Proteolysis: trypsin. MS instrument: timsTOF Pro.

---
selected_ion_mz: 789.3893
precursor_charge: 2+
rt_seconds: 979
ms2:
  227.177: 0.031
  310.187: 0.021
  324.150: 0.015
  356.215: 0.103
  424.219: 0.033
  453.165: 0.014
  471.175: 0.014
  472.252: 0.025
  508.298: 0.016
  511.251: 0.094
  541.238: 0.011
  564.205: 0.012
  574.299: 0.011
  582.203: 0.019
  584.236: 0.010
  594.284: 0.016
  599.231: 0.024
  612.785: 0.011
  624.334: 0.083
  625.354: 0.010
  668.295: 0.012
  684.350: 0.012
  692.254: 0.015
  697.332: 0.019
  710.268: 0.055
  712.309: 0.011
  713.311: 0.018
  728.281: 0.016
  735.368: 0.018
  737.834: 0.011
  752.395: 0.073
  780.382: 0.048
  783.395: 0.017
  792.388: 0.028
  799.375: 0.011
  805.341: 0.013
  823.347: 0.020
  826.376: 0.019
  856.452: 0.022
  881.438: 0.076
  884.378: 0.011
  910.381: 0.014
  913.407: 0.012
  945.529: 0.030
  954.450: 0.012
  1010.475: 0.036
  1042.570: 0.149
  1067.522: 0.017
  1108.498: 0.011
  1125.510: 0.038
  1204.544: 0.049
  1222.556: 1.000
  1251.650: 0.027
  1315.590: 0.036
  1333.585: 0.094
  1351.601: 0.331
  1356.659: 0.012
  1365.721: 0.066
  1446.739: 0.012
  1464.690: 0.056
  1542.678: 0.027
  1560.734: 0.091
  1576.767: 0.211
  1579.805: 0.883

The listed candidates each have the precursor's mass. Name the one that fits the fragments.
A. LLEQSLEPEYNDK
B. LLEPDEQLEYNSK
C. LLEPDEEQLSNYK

Pick C, LLEPDEEQLSNYK. Ion matches (b and y): 6 for A, 11 for B and 16 for C.

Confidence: firm
Marked peaks: b2 (227.177); b3 (356.215); y3 (424.219); int(EPDE) (471.175); y4 (511.251); int(PDEEQ) (599.231); y5 (624.334); b6 (697.332); y6-NH3 (735.368); y6 (752.395); precursor-H2O 2+ (780.382); b7 (826.376); y7 (881.438); b8 (954.450); y8 (1010.475); b9 (1067.522); y9-NH3 (1108.498); y9 (1125.510); y10-H2O (1204.544); y10 (1222.556); y11-H2O (1333.585); y11 (1351.601); y12 (1464.690)